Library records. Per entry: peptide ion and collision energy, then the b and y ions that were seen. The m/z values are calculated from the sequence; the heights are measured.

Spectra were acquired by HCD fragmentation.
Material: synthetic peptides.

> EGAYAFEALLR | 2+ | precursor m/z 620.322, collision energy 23
(175.119 0.11) y1
(187.071 0.08) b2
(258.108 0.26) b3
(288.203 0.15) y2
(374.721 0.02) y6(2+)
(401.287 0.13) y3
(410.240 0.02) y7(2+)
(421.172 0.13) b4
(472.324 0.25) y4
(491.771 0.14) y8(2+)
(492.209 0.15) b5
(527.290 0.04) y9(2+)
(555.801 0.02) y10(2+)
(601.367 0.47) y5
(639.277 0.05) b6
(748.435 1.00) y6
(768.320 0.03) b7
(819.472 0.72) y7
(839.357 0.02) b8
(952.441 0.02) b9
(982.536 0.27) y8
(1053.573 0.04) y9
(1110.594 0.01) y10

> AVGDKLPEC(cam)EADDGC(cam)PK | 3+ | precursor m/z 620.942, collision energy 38
(147.113 0.12) y1
(171.113 0.46) b2
(228.134 0.03) b3
(244.166 1.00) y2
(343.161 0.05) b4
(404.196 0.13) y3
(461.218 0.59) y4
(471.256 0.04) b5
(526.195 0.01) y9(2+)
(576.245 0.44) y5
(584.340 0.19) b6
(639.242 0.11) y11(2+)
(691.272 0.40) y6
(695.784 0.01) y12(2+)
(762.309 0.42) y7
(810.436 0.06) b8
(891.351 0.20) y8
(970.466 0.01) b9
(1051.382 0.21) y9
(1180.425 0.07) y10
(1277.477 0.70) y11
(1390.561 0.04) y12

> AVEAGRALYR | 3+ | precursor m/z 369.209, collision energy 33
(171.113 0.12) b2
(175.119 0.34) y1
(338.182 0.12) y2
(368.217 0.06) y6(2+)
(403.735 0.44) y7(2+)
(451.266 0.10) y3
(468.257 1.00) y8(2+)
(517.791 0.20) y9(2+)
(522.303 0.24) y4

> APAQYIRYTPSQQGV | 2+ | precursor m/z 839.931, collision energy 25
(169.097 0.10) b2
(240.134 0.13) b3
(303.166 0.16) y3
(368.193 0.13) b4
(531.256 0.10) b5
(615.310 0.63) y6
(644.340 0.13) b6
(688.852 0.14) b12(2+)
(716.357 0.18) y7
(752.881 0.40) b13(2+)
(781.392 0.20) b14(2+)
(800.441 0.09) b7
(804.412 0.15) y14(2+)
(963.505 0.09) b8
(1035.522 0.14) y9
(1064.552 1.00) b9
(1148.606 0.11) y10
(1311.669 0.10) y11
(1376.696 0.26) b12

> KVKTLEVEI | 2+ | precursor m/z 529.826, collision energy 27
(132.102 0.44) y1
(228.171 0.07) b2
(261.145 0.23) y2
(350.224 0.06) b6(2+)
(356.266 0.07) b3
(360.213 0.08) y3
(399.758 0.22) b7(2+)
(457.313 0.03) b4
(464.279 0.68) b8(2+)
(489.255 0.03) y4
(570.397 0.12) b5
(602.340 0.01) y5
(699.440 0.43) b6
(703.387 0.01) y6
(798.508 1.00) b7
(831.482 0.16) y7
(927.551 0.69) b8
(930.551 0.12) y8

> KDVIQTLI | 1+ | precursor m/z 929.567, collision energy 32
(132.102 0.02) y1
(244.129 0.55) b2
(245.186 0.08) y2
(343.198 0.90) b3
(346.234 0.04) y3
(456.282 1.00) b4
(474.292 0.09) y4
(584.340 0.46) b5
(587.376 0.02) y5
(685.388 0.55) b6
(798.472 0.66) b7

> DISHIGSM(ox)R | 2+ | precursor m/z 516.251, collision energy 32
(175.119 0.16) y1
(229.118 0.25) b2
(316.150 0.06) b3
(322.154 0.03) y2
(358.679 0.55) y6(2+)
(409.186 0.06) y3
(453.209 0.57) b4
(458.737 0.10) y8(2+)
(466.208 1.00) y4
(566.293 0.19) b5
(579.292 0.81) y5
(623.315 0.03) b6
(710.347 0.01) b7
(716.351 0.22) y6
(803.383 0.41) y7

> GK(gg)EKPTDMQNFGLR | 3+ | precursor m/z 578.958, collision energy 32
(175.119 0.19) y1
(288.203 0.07) y2
(300.167 0.12) b2
(345.224 0.47) y3
(367.701 0.04) y6(2+)
(429.209 0.15) b3
(435.719 0.16) b7(2+)
(492.293 0.55) y4
(501.240 0.12) b8(2+)
(557.304 0.06) b4
(565.269 0.05) b9(2+)
(589.785 0.14) y10(2+)
(606.336 1.00) y5
(622.290 0.06) b10(2+)
(653.832 0.06) y11(2+)
(718.354 0.16) y12(2+)
(734.394 0.52) y6
(755.405 0.06) b6
(865.435 0.19) y7
(870.432 0.25) b7
(980.462 0.14) y8
(1001.472 0.22) b8
(1081.510 0.07) y9
(1178.562 0.20) y10

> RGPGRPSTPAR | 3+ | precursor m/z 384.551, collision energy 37
(172.108 0.18) y3(2+)
(175.119 1.00) y1
(214.130 0.26) b2
(246.156 0.07) y2
(262.656 0.29) b5(2+)
(311.183 0.12) b3
(314.674 0.03) y6(2+)
(343.209 0.58) y3
(354.699 0.08) b7(2+)
(368.204 0.58) b4
(392.725 0.03) y7(2+)
(405.222 0.31) b8(2+)
(421.236 0.06) y8(2+)
(444.257 0.21) y4
(453.749 0.07) b9(2+)
(469.762 0.20) y9(2+)
(489.267 0.10) b10(2+)
(498.273 0.46) y10(2+)
(531.289 0.39) y5
(628.341 0.83) y6

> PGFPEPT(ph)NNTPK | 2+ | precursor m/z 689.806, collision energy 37
(147.113 0.09) y1
(155.081 1.00) b2
(244.166 0.34) y2
(302.150 0.31) b3
(345.213 0.05) y3
(399.203 0.04) b4
(426.187 0.05) y7(2+)
(459.256 0.05) y4
(528.245 0.09) b5
(539.234 0.03) y9(2+)
(573.299 0.09) y5
(851.366 0.05) y7
(1077.461 0.03) y9

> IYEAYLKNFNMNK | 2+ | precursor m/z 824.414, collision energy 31
(147.113 0.26) y1
(261.156 0.48) y2
(277.155 1.00) b2
(392.196 0.16) y3
(406.197 0.61) b3
(477.234 0.52) b4
(506.239 0.16) y4
(586.300 0.10) y9(2+)
(621.819 0.19) y10(2+)
(640.298 0.19) b5
(653.308 0.23) y5
(686.340 0.35) y11(2+)
(753.382 0.10) b6
(767.350 0.55) y6
(767.872 0.58) y12(2+)
(895.445 0.74) y7
(1008.530 0.58) y8
(1171.593 0.45) y9
(1242.630 0.35) y10
(1256.631 0.06) b10
(1371.673 0.39) y11
(1387.672 0.10) b11